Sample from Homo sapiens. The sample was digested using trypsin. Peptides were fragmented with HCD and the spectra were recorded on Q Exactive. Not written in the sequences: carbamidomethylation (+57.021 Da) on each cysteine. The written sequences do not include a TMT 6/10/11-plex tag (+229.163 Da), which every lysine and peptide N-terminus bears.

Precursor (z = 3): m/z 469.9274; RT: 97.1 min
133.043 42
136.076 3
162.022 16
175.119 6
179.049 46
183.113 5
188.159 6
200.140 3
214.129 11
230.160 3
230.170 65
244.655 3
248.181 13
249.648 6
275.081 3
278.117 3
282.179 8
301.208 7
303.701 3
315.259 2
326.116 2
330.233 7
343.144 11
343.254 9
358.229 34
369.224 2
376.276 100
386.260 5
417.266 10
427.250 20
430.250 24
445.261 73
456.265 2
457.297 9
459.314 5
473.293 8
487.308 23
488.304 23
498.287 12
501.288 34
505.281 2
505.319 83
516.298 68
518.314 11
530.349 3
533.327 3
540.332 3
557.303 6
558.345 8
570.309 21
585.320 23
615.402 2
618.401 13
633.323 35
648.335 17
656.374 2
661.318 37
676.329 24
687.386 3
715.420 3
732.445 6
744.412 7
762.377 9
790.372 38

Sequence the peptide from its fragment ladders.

The 3+ precursor ion, m/z 469.9274, has neutral mass 1406.760 Da.

Stepping through the y ions from the C-terminus, beginning from water plus a proton (19.018):
y1 376.276: +357.258 = K(+229.16)
y2 505.319: +129.043 = E
y3 618.401: +113.082 = L/I
y4 732.445: +114.044 = N
From the final y ion to the full peptide (MH+): 675.32 = a gap of unknown composition

b ladder (N-terminus first), start = proton (1.007):
b1 358.229: +357.222 = Q with the terminal +229.16
b2 445.261: +87.032 = S
b3 516.298: +71.037 = A
b4 676.329: +160.031 = C(+57.02)
b5 790.372: +114.043 = N
Spacing between the final b ion and MH+ minus water: 599.39 = a gap of unknown composition

Spectrum assigned to QSACNLEK (calc. 1406.759 Da). These steps cannot tell L from I.

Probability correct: 0.99
Peak identities: 376.276 is y1, 505.319 is y2, 618.401 is y3, 732.445 is y4, 358.229 is b1, 445.261 is b2, 516.298 is b3, 676.329 is b4, 790.372 is b5, 487.308 is y2-H2O, 715.420 is y4-NH3, 427.250 is b2-H2O, 498.287 is b3-H2O, 330.233 is a1, 417.266 is a2, 488.304 is a3, 648.335 is a4, 762.377 is a5, 275.081 is int. CN, 133.043 is imm. C(cam), 230.170 is whole tag